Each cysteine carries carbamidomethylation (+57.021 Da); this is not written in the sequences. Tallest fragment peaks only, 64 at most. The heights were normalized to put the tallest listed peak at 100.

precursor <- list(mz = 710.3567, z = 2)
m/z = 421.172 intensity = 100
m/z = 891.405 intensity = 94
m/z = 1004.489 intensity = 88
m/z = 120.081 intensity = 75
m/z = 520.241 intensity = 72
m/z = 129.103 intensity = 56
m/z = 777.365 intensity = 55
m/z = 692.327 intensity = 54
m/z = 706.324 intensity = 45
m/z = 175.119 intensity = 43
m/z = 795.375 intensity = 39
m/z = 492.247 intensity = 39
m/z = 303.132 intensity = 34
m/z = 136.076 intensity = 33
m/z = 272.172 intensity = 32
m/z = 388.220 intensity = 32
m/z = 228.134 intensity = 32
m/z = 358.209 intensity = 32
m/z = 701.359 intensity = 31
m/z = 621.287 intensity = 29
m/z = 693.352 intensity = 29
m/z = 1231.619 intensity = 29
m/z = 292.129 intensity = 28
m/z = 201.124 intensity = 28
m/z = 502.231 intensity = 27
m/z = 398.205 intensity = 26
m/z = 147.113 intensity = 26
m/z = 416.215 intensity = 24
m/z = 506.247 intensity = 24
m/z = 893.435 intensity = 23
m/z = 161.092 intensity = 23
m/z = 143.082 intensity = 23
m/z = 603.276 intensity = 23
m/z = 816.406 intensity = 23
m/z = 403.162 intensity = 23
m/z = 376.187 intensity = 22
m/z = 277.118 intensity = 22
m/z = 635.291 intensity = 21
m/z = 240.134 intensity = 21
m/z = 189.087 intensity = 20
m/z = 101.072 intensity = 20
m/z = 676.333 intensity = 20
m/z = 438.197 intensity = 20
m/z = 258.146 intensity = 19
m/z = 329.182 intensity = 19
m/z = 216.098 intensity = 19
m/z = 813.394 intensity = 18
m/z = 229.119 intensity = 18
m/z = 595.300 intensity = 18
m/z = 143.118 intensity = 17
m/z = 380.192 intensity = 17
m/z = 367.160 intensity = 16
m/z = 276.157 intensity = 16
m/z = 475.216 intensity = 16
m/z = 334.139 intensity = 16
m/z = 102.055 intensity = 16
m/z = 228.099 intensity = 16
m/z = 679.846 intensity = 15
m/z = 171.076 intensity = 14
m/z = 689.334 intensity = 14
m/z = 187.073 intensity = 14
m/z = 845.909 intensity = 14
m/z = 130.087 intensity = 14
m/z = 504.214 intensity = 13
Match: STGGLLNAAETEEK
Chance of being right: 99%
Other contenders: none found
Modifications: none | Formula: C58H98N16O25 | Monoisotopic mass: 1418.6889 Da | Error: +7.0 ppm | Intensity explained: 40% | Observed mass: 1418.699 Da | Cleavage: one end was not made by the enzyme | Order not fixed by the main ion series: S1-T2, T11-E12
Peak assignments: 891.405 y8; 1004.489 y9; 129.103 y1-H2O; 777.365 y7; 706.324 y6; 303.132 b4; 388.220 a5; 228.134 internal GGL; 1231.619 y12; 398.205 b5-H2O; 147.113 y1; 416.215 b5; 506.247 y4; 161.092 a2; 635.291 y5; 189.087 b2; 258.146 y2-H2O; 329.182 internal TGGL; 216.098 internal TGG; 276.157 y2; 102.055 immonium E; 228.099 b3-H2O; 171.076 b2-H2O; 130.087 y1-NH3

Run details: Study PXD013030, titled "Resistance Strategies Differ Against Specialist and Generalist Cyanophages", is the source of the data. Sample conditions: organism: Synechococcus; treatment: cyanophage infection. The proteins were cleaved with trypsin. MS2 spectra: HCD, acquired on Q Exactive.